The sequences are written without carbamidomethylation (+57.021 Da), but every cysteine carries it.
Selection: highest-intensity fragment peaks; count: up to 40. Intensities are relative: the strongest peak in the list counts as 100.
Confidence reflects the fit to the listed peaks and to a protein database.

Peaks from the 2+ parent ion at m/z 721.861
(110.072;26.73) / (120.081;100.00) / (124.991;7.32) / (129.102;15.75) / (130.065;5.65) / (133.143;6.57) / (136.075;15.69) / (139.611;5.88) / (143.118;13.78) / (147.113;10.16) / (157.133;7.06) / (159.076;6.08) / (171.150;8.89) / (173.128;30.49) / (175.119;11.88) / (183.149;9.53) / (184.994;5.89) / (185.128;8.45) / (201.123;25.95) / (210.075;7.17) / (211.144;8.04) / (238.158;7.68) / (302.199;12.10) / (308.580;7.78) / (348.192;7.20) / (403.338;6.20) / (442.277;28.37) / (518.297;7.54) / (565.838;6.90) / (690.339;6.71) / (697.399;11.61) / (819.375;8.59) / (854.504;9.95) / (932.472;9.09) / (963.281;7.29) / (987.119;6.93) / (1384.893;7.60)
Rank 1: SLFYIEGDSNAVK
Reliability: 99%
Mods: none | Monoisotopic mass: 1441.7089 Da | Share of listed intensity explained: 49% | Protein: Pirin (PTTT1_LOCUS55333, A0A8J9TG91) | Protein's organism: Phaeodactylum tricornutum | Neutral mass: 1441.707 Da
Ions assigned:
imm F: 120.08
a2+: 173.13
b2+: 201.12
y1-H2O+: 129.10
imm Y: 136.08
y1+: 147.11
y9+: 932.47
y8+: 819.38
y5+: 518.30
b3+: 348.19
y7+: 690.34

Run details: The analysed material came from Phaeodactylum tricornutum. 20 µg protein stacked in NuPAGE gel, in-gel trypsin digestion, tip-based strong cation exchange into 4 fractions, C18 desalting; nanoLC (Reprosil C18, 140 min gradient) on Q Exactive HF, data-dependent MS/MS. Recorded for this sample: strain: Pt1 CCMP2561; material: cells; time: 7 days. Enzyme: trypsin. Instrument and fragmentation method: Q Exactive HF, HCD.